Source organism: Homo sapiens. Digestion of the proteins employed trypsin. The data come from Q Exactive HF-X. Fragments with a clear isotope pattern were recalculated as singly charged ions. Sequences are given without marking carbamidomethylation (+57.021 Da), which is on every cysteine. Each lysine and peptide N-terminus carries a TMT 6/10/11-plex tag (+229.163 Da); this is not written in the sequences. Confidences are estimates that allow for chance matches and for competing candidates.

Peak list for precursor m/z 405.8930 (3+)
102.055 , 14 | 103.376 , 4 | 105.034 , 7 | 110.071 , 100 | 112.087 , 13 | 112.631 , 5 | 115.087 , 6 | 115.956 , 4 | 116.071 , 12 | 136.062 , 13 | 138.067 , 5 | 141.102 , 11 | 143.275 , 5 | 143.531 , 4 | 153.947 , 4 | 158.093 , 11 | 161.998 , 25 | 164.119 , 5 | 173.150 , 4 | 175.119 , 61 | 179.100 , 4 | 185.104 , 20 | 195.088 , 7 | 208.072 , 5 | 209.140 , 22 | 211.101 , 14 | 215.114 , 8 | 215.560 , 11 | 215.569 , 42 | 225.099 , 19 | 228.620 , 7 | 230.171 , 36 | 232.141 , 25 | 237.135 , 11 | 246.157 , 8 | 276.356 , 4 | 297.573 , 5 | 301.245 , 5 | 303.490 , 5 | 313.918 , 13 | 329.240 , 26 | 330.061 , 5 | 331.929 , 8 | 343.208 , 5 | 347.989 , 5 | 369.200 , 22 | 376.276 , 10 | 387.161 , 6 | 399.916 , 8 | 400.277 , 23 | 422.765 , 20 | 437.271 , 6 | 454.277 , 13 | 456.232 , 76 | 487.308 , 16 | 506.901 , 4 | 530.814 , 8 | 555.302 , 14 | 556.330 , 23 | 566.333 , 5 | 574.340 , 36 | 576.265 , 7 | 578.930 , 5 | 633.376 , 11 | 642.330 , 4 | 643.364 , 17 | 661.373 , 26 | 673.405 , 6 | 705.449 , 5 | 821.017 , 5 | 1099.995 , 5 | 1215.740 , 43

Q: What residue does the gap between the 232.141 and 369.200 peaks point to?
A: Gap 137.059: histidine (H), residue mass 137.059.

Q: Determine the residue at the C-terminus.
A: Arginine [R].

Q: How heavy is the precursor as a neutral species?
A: Applying (m/z − 1.00728) × 3 yields 1214.657 Da.

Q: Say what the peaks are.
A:
175.119 → y1 +R
232.141 → y2 +G
369.200 → y3 +H
185.104 → y3++
456.232 → y4 +S
228.620 → y4++
555.302 → y5 +V
642.330 → y6 +S
329.240 → b1 +V
400.277 → b2 +A
487.308 → b3 +S
574.340 → b4 +S
661.373 → b5 +S
158.093 → y1-NH3
215.114 → y2-NH3
556.330 → b4-H2O
643.364 → b5-H2O
301.245 → a1
633.376 → a5
195.088 → int HG
225.099 → int SH
110.071 → H immonium
112.087 → R-NH3 immonium
230.171 → whole tag

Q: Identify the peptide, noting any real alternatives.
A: VASSSVSHGR
Confidence in the match: 0.99
Next best: none

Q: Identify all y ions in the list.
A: y1, y2, y3, y4, y5 and y6.

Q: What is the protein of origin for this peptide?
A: Kinesin-like protein KIF18B (KIF18B, Q86Y91), residues 787 to 796.

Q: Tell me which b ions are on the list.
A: b1, b2, b3, b4 and b5.

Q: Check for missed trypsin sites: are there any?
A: Missed sites: 0.